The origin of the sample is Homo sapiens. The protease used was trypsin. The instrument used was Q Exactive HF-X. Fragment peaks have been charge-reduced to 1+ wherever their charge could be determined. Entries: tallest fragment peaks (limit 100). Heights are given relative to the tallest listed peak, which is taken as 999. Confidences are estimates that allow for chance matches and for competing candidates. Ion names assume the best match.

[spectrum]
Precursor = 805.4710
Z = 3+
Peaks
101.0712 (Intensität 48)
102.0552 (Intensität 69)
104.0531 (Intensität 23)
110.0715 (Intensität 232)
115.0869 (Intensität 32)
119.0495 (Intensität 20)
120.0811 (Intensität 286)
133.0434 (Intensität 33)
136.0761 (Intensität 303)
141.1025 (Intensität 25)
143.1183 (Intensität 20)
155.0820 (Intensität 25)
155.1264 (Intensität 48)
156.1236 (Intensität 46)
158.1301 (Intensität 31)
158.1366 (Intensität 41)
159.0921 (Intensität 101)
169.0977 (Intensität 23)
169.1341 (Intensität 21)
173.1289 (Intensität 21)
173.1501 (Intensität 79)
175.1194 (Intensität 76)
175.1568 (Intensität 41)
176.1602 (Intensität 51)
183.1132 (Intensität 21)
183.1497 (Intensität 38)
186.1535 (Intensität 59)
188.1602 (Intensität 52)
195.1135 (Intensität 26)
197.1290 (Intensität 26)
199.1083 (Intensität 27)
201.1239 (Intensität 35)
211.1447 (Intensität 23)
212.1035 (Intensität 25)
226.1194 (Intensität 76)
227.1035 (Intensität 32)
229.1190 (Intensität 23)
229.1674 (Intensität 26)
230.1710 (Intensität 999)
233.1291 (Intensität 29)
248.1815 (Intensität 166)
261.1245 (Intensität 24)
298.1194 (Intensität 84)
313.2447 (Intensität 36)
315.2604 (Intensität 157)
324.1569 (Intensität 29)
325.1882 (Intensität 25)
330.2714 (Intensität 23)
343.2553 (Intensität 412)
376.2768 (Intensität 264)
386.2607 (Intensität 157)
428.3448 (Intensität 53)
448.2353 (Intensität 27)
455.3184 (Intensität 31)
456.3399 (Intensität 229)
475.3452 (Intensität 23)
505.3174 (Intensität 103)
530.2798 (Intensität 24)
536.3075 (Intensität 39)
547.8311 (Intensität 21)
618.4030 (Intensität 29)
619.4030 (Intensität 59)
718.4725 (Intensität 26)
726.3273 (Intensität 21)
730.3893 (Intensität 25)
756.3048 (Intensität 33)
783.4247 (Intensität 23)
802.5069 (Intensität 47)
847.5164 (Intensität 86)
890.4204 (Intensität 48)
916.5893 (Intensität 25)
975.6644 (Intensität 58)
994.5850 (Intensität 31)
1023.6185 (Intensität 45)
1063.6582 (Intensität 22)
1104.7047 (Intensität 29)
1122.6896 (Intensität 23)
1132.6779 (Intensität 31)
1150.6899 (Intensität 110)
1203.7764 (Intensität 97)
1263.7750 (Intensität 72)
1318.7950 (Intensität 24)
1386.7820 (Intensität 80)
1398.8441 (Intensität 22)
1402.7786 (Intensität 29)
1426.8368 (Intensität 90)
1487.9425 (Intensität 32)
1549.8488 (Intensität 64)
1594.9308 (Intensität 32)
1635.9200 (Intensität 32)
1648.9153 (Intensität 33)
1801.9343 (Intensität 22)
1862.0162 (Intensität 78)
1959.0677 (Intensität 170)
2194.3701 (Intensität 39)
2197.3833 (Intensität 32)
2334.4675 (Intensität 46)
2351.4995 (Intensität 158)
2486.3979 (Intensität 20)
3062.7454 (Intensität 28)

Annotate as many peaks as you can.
[(376.2768, "y1"), (505.3174, "y2"), (618.4030, "y3"), (975.6644, "y4"), (1104.7047, "y5"), (1203.7764, "y6"), (1318.7950, "y7"), (1635.9200, "y9"), (1862.0162, "y11"), (1959.0677, "y12"), (343.2553, "b1"), (456.3399, "b2"), (315.2604, "a1"), (428.3448, "a2"), (324.1569, "int. PPE"), (756.3048, "int. PPEWMD"), (102.0552, "immonium E"), (104.0531, "immonium M"), (159.0921, "immonium W"), (230.1710, "tag ion")]

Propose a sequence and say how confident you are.
* [+229.1629]-LLPPEWMDVEK[+229.1629]LEK[+229.1629] (99%)

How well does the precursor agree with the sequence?
Expected m/z 805.4706; deviation +0.5 ppm.

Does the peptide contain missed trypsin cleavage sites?
n = 1; after K11.

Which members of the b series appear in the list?
b1 and b2.